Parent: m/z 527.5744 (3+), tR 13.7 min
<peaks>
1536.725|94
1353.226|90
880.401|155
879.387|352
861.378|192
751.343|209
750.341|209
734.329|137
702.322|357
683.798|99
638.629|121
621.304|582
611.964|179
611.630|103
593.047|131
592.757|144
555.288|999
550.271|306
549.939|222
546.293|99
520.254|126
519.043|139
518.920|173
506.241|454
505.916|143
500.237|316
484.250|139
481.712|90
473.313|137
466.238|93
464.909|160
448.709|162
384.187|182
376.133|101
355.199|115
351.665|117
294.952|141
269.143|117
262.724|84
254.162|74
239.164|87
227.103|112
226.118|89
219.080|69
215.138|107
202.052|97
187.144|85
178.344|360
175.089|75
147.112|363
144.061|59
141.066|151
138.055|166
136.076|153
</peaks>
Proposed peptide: RPETAM[+15.9949]EETC[+57.0215]NVK - 99%
PTMs: oxidation on M6 and carbamidomethylation on C10
Molecular formula: C62H105N19O25S2
Bond coverage: 8 of 12
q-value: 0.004
Taxon: Arabidopsis thaliana
Stretches of unproven order: R1-P2, E3-T4, C10-V12
Peak annotations:
<peaks>
1536.725|94 ?
1353.226|90 ?
880.401|155 ?
879.387|352 y7
861.378|192 y7-H2O
751.343|209 ?
750.341|209 y6
734.329|137 ?
702.322|357 b6
683.798|99 ?
638.629|121 ?
621.304|582 y5
611.964|179 ?
611.630|103 ?
593.047|131 ?
592.757|144 ?
555.288|999 b5
550.271|306 ?
549.939|222 ?
546.293|99 ?
520.254|126 y4
519.043|139 ?
518.920|173 ?
506.241|454 p-CH4SO^3+
505.916|143 ?
500.237|316 ?
484.250|139 b4
481.712|90 ?
473.313|137 ?
466.238|93 b4-H2O
464.909|160 ?
448.709|162 ?
384.187|182 ?
376.133|101 ?
355.199|115 ?
351.665|117 b6^2+
294.952|141 ?
269.143|117 b5-H2O^2+
262.724|84 ?
254.162|74 b2
239.164|87 ?
227.103|112 ?
226.118|89 ?
219.080|69 ?
215.138|107 ?
202.052|97 ?
187.144|85 ?
178.344|360 ?
175.089|75 ?
147.112|363 y1
144.061|59 ?
141.066|151 ?
138.055|166 ?
136.076|153 ?
</peaks>

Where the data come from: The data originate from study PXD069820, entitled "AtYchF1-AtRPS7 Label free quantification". Origin (species): Arabidopsis thaliana. Sample details: material: whole seedlings; time: 11 days old. Proteins were proteolysed with trypsin. Acquired on Orbitrap Fusion Lumos with HCD.